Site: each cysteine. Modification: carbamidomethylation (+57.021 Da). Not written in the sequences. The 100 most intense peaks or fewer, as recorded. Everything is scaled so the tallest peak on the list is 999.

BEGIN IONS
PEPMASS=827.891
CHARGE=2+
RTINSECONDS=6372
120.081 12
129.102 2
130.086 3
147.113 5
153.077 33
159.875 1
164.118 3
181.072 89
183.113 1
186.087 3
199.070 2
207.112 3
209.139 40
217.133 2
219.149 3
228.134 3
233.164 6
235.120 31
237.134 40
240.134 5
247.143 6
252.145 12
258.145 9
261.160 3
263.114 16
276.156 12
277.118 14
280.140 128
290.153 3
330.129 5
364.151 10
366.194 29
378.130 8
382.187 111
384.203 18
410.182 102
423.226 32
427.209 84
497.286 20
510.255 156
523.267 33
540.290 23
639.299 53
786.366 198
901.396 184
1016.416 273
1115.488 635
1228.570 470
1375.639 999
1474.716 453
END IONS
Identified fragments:
m/z 147.113: y1
m/z 276.156: y2
m/z 423.226: y3
m/z 510.255: y4
m/z 639.299: y5
m/z 786.366: y6
m/z 901.396: y7
m/z 1016.416: y8
m/z 1115.488: y9
m/z 1228.570: y10
m/z 1375.639: y11
m/z 1474.716: y12
m/z 181.072: b1
m/z 280.140: b2
m/z 427.209: b3
m/z 540.290: b4
m/z 129.102: y1-H2O
m/z 130.086: y1-NH3
m/z 258.145: y2-H2O
m/z 153.077: a1
m/z 252.145: a2
m/z 219.149: internal VF-CO
m/z 233.164: internal FI-CO
m/z 247.143: internal VF
m/z 261.160: internal FI
m/z 277.118: internal FE
m/z 330.129: internal VDD
m/z 364.151: internal FES
m/z 378.130: internal DDF
m/z 120.081: imm. F
Leading candidate: [+43.0058]-HVFIVDDFESFEK
Reliability: 85%
Other contenders: another sequence or form - 15%
Modifications: carbamylation on the N-terminus | Molecular formula: C77H107N17O24 | Matched intensity: 89% | Backbone bonds with an ion: 12 of 12 | Protein: Collagen alpha-1(XII) chain (COL12A1, Q99715) | Residues: 2479-2491

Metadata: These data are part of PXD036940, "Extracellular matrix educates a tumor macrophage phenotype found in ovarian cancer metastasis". Organism(s): Homo sapiens. Conditions of this sample: clinical group: ovarian cancer metastasis; extract: ECM enrichment, urea solubilization, trypsin digest. Cleaved with trypsin. Run on Q Exactive.